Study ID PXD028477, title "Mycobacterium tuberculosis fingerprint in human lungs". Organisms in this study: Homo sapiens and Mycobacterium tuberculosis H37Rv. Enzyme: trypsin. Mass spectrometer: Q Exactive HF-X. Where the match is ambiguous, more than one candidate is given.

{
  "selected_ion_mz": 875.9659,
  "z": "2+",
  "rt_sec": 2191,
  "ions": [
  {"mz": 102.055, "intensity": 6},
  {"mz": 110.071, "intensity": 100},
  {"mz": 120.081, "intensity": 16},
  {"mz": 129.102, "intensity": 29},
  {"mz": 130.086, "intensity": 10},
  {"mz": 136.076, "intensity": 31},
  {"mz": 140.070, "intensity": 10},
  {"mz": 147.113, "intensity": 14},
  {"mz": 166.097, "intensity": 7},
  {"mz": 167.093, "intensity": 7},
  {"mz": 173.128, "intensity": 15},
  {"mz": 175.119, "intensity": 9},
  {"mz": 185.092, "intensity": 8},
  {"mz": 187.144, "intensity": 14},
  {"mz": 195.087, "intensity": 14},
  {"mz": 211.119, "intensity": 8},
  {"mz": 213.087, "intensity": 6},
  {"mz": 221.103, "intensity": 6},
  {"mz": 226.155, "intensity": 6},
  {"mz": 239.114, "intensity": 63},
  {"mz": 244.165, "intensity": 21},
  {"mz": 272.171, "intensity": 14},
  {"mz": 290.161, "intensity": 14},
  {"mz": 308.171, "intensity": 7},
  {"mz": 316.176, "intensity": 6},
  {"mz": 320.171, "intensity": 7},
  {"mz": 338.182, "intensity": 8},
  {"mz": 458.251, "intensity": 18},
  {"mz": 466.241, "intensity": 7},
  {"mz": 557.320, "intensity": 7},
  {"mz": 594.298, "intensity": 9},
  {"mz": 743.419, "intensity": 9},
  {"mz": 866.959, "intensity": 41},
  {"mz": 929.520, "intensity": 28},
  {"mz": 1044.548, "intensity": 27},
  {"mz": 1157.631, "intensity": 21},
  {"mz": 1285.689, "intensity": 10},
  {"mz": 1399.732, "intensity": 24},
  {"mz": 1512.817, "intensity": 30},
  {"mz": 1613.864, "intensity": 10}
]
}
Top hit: HTLNQIDSVK[+58.0055]VWPR, probability 75%
Precursor neutral mass: 1749.917 Da
Peaks accounted for: 110.071 -> imm(H); 239.114 -> b(2); 866.959 -> parent-H2O++; 1512.817 -> y(12); 929.520 -> y(7); 1044.548 -> y(8); 1399.732 -> y(11); 1157.631 -> y(9); 458.251 -> y(3); 272.171 -> y(2); 1285.689 -> y(10); 1613.864 -> y(13); 743.419 -> y(5); 594.298 -> b(5); 175.119 -> y(1); 211.119 -> a(2); 466.241 -> b(4); 557.320 -> y(4); 221.103 -> b(2)-H2O